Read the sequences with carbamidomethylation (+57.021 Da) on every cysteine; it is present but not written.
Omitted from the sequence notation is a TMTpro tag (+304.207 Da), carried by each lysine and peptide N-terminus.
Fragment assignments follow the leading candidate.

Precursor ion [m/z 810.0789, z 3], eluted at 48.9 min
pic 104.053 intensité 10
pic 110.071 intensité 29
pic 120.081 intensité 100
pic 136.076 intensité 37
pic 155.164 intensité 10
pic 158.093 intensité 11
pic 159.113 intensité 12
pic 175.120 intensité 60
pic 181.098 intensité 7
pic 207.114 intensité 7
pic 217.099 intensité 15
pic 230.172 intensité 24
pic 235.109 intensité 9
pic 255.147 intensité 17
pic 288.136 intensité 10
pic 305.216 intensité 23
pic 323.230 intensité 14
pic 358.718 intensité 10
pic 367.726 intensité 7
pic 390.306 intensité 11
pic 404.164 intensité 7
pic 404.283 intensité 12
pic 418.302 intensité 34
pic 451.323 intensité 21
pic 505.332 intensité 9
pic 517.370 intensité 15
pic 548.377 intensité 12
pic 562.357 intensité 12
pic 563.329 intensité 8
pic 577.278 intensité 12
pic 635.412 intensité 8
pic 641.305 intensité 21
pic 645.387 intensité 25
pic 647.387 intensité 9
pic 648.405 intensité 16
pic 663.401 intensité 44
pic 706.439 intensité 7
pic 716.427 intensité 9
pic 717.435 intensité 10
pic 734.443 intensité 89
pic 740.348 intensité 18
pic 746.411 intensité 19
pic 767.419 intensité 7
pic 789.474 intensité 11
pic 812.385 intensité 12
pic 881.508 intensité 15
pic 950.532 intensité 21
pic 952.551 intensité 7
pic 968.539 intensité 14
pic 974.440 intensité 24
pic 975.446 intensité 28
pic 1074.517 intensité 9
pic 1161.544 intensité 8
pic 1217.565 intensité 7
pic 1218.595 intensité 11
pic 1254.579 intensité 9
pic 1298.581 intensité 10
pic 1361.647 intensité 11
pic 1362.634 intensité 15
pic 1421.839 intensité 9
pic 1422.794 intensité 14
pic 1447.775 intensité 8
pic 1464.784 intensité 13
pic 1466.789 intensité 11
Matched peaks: 104.05 [Imm-M], 120.08 [Imm-F], 136.08 [Imm-Y], 158.09 [y1-17], 175.12 [y1], 207.11 [int FS-28], 217.10 [int FS-18], 235.11 [int FS], 305.22 [cleaved tag], 390.31 [a1], 404.16 [y3-17], 418.30 [b1], 505.33 [b2], 562.36 [b3], 577.28 [y5], 635.41 [a4], 645.39 [b4-18], 663.40 [b4], 716.43 [b5-18], 734.44 [b5], 740.35 [y6], 881.51 [b6], 950.53 [b7-18], 968.54 [b7], 974.44 [y8], 975.45 [y8 iso1], 1217.57 [y11]
Leading candidate: ISGTAFSVGSGSVYAYGVMDR, 99%
PTMs: only the fixed ones
Error: +3.4 ppm
Backbone bonds with an ion: 12 of 20
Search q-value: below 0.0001
From protein: Proteasome subunit beta type-5 (Psmb5, O55234)
Species: Mus musculus
Order not shown by the fragments: V8-S10, G11-V13, Y14-A15, G17-D20

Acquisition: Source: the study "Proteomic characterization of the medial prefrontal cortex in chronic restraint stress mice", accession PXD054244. The sample was taken from Mus musculus. The sample: material: medial prefrontal cortex. Cleaved with trypsin. Data acquired on Orbitrap Fusion Lumos.